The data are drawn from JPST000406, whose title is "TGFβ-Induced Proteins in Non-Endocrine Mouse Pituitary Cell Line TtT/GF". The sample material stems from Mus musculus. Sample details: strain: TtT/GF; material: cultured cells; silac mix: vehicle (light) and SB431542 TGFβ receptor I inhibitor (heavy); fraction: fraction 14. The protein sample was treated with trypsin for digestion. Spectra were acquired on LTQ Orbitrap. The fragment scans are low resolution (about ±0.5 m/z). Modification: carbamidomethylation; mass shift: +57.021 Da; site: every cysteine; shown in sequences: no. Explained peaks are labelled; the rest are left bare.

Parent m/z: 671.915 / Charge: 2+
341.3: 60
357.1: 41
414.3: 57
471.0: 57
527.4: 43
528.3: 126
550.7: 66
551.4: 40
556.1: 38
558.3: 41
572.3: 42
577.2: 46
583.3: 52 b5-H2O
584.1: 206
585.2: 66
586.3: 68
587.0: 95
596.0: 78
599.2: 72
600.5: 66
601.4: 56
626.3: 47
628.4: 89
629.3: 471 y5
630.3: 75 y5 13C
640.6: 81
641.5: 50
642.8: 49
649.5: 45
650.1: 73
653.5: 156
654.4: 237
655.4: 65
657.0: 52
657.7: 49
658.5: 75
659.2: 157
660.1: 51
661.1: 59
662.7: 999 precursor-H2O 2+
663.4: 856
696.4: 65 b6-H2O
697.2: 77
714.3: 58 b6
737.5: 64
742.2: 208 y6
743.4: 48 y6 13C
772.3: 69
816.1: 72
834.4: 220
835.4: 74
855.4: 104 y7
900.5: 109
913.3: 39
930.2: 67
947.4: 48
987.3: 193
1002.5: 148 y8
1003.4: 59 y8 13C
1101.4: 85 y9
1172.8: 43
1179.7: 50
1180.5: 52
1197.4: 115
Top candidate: QLVFLLPEHLK[+6.0201] [firm, 99%]
Mods: a heavy SILAC label on K11 | Calculated monoisotopic mass: 1341.8116 Da | Explained intensity: 33% | Protein match: Ribonuclease H2 subunit B (Rnaseh2b, Q80ZV0) | Taxon: Mus musculus | Observed mass: 1341.815 Da | Order not fixed by the main ion series: Q1-L2, P7-K11